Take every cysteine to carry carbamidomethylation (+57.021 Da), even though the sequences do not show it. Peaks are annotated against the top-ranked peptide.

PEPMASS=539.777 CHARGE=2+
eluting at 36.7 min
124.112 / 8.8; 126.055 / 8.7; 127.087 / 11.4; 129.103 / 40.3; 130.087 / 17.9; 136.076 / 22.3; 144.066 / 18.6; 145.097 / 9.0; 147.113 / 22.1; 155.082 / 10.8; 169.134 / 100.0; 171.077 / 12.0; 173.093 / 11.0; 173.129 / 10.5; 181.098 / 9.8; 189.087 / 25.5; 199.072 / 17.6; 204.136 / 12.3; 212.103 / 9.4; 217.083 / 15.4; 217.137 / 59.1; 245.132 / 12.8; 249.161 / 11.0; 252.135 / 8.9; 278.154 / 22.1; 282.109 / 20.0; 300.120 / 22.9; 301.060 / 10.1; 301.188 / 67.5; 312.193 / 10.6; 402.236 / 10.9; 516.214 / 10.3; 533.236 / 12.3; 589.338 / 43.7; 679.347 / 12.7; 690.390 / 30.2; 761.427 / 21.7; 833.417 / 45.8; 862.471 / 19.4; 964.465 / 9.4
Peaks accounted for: y1 147.113, y2 278.154, y5 589.338, y6 690.390, y7 761.427, y8 862.471, b2 217.083, y1-H2O 129.103, y1-NH3 130.087, b2-H2O 199.072, b3-H2O 300.120, a2 189.087, internal PTI 312.193
Best match: N(+0.98)TTATPTIMK (near certain)
Modifications: deamidation on N1 | Chemical formula: C45H79N11O17S | Monoisotopic mass: 1077.5376 Da | Source protein: Protein Smaug homolog 1 (SAMD4A, Q9UPU9) | Residues: 626-635 | Organism: Homo sapiens | Stretches of unproven order: N1-T2, P6-I8

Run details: Origin (species): Homo sapiens. Proteins were proteolysed with trypsin. These are HCD spectra.